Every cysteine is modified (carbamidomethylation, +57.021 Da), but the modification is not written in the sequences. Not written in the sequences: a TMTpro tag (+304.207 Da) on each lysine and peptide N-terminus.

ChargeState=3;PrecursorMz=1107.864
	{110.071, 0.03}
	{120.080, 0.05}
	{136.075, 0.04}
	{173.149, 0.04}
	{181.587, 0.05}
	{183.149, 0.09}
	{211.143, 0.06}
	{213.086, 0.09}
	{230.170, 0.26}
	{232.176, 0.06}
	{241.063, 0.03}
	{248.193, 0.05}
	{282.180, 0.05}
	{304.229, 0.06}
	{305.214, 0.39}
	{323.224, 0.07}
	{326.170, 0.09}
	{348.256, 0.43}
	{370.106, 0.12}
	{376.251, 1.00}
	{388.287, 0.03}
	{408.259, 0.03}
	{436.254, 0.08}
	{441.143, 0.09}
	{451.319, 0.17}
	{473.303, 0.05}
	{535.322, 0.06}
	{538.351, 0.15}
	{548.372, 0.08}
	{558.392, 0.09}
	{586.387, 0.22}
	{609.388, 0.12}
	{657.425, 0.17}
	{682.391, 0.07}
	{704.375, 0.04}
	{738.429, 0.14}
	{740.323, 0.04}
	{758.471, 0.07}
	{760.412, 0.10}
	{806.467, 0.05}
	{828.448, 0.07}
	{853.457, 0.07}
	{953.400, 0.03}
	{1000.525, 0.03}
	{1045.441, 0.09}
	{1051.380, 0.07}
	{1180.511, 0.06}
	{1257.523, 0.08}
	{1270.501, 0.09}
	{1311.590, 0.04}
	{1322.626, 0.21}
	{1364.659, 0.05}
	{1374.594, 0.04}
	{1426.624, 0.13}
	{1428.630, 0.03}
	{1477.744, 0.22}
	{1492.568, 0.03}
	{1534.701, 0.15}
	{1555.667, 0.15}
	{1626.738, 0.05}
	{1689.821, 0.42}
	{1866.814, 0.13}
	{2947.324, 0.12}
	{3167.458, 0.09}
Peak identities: y1+ +K at 451.319, y2+ +S at 538.351, y3+ +A at 609.388, y4+ +E at 738.429, y5+ +D at 853.457, y6+ +F at 1000.525, y9+ +VE(+21.98)N at 1364.659, y10+ +L at 1477.744, y12+ +PD at 1689.821, b1+ +A at 376.251, b2+ +P at 473.303, b3+ +L at 586.387, b4+ +A at 657.425, b5+ +T at 758.471, y18-H2O++ at 1180.511, a1+ at 348.256, a3+ at 558.392, PL-CO internal at 183.149, PL internal at 211.143, PD internal at 213.086, PLA internal at 282.180, EVP internal at 326.170, imm F at 120.080, cleaved tag at 305.214
Candidates, best first:
#1 APLATGEDDDDEVPDLVENFDEASK + a sodium ion in place of a proton (+21.982 Da) (site open) (confidence 0.90)
Measured neutral mass: 3320.570 Da

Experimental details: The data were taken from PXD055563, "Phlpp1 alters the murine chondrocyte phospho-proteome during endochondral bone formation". Organism(s): Mus musculus. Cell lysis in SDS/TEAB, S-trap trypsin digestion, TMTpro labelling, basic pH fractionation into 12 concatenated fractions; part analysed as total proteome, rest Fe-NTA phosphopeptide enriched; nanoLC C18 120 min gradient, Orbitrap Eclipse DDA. Sample conditions: material: chondrocytes; extract: total protein (unenriched); fraction: 10. The proteins were cleaved with trypsin.